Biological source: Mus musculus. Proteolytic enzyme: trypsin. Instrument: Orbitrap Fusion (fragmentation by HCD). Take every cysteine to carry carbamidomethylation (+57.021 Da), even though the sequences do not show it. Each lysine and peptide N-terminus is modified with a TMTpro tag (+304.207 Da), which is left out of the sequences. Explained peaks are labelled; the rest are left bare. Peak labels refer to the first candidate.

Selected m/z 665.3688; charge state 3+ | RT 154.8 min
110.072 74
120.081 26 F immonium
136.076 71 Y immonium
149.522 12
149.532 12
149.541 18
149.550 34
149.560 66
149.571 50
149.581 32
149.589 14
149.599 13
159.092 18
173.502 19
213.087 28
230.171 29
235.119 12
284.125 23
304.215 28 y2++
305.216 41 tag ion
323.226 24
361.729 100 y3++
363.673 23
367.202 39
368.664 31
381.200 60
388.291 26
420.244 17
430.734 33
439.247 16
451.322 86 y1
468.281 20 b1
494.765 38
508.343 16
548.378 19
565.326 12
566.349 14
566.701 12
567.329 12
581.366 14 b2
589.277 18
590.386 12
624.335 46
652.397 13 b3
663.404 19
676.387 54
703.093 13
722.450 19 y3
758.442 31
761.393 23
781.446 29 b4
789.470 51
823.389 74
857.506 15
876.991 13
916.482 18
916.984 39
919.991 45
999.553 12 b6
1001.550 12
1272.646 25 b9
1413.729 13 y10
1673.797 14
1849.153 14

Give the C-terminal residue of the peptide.
Lysine (K)

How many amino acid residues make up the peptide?
Residue count: 12.

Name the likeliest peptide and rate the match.
YLAEFATGN[+0.9840]DRK (98%)

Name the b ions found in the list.
b1, b2, b3, b4, b6 and b9.

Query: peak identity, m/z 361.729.
m/z 361.729 = y3++; the last 3 residues (DRK), charge 2+.

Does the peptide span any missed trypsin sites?
1 in total, after R11.